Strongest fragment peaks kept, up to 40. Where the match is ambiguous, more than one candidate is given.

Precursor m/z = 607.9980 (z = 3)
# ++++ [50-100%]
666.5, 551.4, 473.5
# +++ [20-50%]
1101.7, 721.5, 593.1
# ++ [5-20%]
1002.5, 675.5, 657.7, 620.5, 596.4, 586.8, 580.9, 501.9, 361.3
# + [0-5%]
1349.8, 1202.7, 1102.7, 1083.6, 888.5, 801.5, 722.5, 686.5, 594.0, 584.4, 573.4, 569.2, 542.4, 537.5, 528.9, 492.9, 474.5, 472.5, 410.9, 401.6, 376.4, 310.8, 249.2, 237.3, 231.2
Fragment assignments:
  237.3 y(2)++
  310.8 y(3)++
  361.3 y(4)++
  376.4 y(1)
  410.9 y(5)++
  473.5 y(2)
  474.5 y(2) isotope
  492.9 b(7)-H2O++
  501.9 b(7)++
  542.4 b(8)-H2O++
  551.4 b(8)++
  573.4 b(3)
  593.1 b(9)-H2O++
  620.5 y(3)
  666.5 b(10)-H2O++
  675.5 b(10)++
  686.5 b(4)
  721.5 y(4)
  722.5 y(4) isotope
  801.5 b(5)
  888.5 b(6)
  1002.5 b(7)
  1083.6 b(8)-H2O
  1101.7 b(8)
  1102.7 b(8) isotope
  1202.7 b(9)
  1349.8 b(10)
Leading candidate: (tmt)-SQQLDSNVTM(ox)PK(tmt)
Reliability: almost certain
Mods: a TMT 6/10/11-plex tag on the N-terminus, oxidation on M10 and a TMT 6/10/11-plex tag on K12
Molecular formula: C71[13C]8H134N18[15N]2O26S
Calculated mass: 1820.9708 Da
Mass error: +0.8 ppm
Explained intensity: 87%
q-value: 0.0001
Protein: Gem-associated protein 2 (GEMIN2, O14893)
Position in protein: 126-137
Taxon: Homo sapiens
Observed mass: 1820.972 Da

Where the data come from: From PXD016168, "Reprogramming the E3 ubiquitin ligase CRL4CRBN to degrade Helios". Species: Homo sapiens. Urea lysis, reduction/alkylation, methanol/chloroform precipitation, LysC/trypsin digestion, TMT 11-plex labelling, high-pH reversed-phase fractionation into 24 pooled fractions; nanoLC 190 min gradient on Orbitrap Fusion Lumos. Recorded for this sample: run type: fraction series; strain: Jurkat; material: cells; health: T-cell acute lymphoblastic leukemia cell line; time: 4 hours; tmt channels: vehicle (DMSO) x3, ALV1 1 µM, ALV2 1 µM; fraction: 8. For digestion, trypsin was used. MS instrument: Orbitrap Fusion Lumos | fragmentation: CID. Fragment m/z values are accurate only to about 0.5.